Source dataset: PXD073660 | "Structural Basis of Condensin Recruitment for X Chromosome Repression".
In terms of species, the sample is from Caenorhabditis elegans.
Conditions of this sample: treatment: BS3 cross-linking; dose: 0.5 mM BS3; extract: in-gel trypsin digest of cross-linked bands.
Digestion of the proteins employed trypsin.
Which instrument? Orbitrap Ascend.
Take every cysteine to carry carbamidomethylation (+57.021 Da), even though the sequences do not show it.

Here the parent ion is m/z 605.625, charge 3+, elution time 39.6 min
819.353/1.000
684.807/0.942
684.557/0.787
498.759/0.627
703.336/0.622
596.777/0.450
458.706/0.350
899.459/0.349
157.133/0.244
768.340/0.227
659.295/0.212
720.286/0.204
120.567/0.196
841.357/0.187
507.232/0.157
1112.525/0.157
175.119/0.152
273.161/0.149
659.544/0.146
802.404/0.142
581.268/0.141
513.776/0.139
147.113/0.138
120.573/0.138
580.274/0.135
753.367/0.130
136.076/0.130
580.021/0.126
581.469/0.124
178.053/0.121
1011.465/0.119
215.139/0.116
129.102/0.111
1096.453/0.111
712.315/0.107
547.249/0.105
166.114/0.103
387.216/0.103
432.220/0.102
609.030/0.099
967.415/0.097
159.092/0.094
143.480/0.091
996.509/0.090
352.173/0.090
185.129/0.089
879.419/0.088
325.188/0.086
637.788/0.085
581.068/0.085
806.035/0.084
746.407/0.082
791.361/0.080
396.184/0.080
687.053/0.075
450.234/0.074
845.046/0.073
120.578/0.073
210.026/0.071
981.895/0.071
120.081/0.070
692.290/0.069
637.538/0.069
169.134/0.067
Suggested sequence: ND[Dehydrated]NAHWVPPVVGDQER (medium)
Fragment matches:
175.119,y1
432.220,y3
547.249,y4
703.336,y6
352.173,y6^2
802.404,y7
899.459,y8
450.234,y8^2
996.509,y9
498.759,y9^2
720.286,b6
819.353,b7
458.706,b8^2
507.232,b9^2
1112.525,b10
692.290,a6
791.361,a7
159.092,imm(W)